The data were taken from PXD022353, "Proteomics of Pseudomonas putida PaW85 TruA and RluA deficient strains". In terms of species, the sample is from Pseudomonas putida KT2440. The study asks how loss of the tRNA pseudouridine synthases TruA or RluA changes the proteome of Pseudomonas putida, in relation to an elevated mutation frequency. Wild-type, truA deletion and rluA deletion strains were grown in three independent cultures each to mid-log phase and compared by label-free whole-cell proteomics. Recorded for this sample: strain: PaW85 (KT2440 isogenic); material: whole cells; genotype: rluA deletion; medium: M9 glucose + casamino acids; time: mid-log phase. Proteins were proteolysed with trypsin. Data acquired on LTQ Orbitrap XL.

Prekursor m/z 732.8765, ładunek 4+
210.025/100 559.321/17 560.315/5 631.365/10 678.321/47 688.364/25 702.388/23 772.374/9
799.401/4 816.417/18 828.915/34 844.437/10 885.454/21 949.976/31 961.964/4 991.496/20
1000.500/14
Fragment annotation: y5 559.321, y6 +E 688.364, y7 +Q 816.417, b14++ 772.374, b15++ +L 828.915, b16++ +L 885.454, b17++ +E 949.976, b18++ +T 1000.500, y7-NH3 799.401, b18-H2O++ 991.496
Possible peptides:
#1 RSVLEAEN(+0.98)SAEREALLETLQEGQQVK (more likely than not)